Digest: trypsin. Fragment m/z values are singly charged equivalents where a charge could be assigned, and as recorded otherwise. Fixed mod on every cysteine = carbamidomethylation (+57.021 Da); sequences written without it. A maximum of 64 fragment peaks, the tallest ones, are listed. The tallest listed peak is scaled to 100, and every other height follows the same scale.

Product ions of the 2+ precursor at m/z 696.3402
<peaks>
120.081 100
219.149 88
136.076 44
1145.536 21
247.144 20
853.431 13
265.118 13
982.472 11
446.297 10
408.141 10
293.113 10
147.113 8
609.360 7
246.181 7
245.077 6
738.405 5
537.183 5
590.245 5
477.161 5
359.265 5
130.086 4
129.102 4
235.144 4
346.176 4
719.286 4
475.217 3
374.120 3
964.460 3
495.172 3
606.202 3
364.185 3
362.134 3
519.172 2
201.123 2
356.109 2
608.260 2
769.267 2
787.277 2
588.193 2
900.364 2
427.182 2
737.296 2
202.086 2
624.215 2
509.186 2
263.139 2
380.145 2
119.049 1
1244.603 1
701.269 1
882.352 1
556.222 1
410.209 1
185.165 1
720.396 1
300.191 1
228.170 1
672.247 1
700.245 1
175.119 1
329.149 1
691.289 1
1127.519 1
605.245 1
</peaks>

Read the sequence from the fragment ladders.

The 2+ precursor ion, m/z 696.3402, has neutral mass 1390.666 Da.

Start at 19.018 (water plus a proton) and follow the y series from the C-terminus:
y1 147.113: +128.095 = K
y2 246.181: +99.068 = V
y3 359.265: +113.084 = L/I
y4 446.297: +87.032 = S
y5 609.360: +163.063 = Y
y6 738.405: +129.045 = E
y7 853.431: +115.026 = D
y8 982.472: +129.041 = E
y9 1145.536: +163.064 = Y
y10 1244.603: +99.067 = V
Subtracting the last y ion from MH+: 147.07 = F

The b series is read from the N-terminus and starts from a proton (1.007):
b2 247.144: +246.137 = a gap consistent with F + V
b3 410.209: +163.065 = Y

The assignment is FVYEDEYSLVK, and calculation gives its mass as 1390.666 Da. The mass differences alone cannot distinguish L from I.

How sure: very high
Fragment matches:
- 120.081: immonium F
- 129.102: y1-18
- 130.086: y1-17
- 136.076: immonium Y
- 147.113: y1
- 201.123: int(SL)
- 219.149: a2
- 228.170: y2-18
- 235.144: int(VY-28)
- 245.077: int(ED)
- 246.181: y2
- 247.144: b2
- 263.139: int(VY)
- 265.118: int(YE-28)
- 293.113: int(YE)
- 300.191: int(SLV)
- 346.176: int(YSL-18)
- 356.109: int(EDE-18)
- 359.265: y3
- 362.134: int(EYS-18)
- 364.185: int(YSL)
- 374.120: int(EDE)
- 380.145: int(EYS)
- 408.141: int(YED)
- 410.209: b3
- 446.297: y4
- 495.172: int(DEYS)
- 537.183: int(YEDE)
- 609.360: y5
- 720.396: y6-18
- 738.405: y6
- 853.431: y7
- 964.460: y8-18
- 982.472: y8
- 1127.519: y9-18
- 1145.536: y9
- 1244.603: y10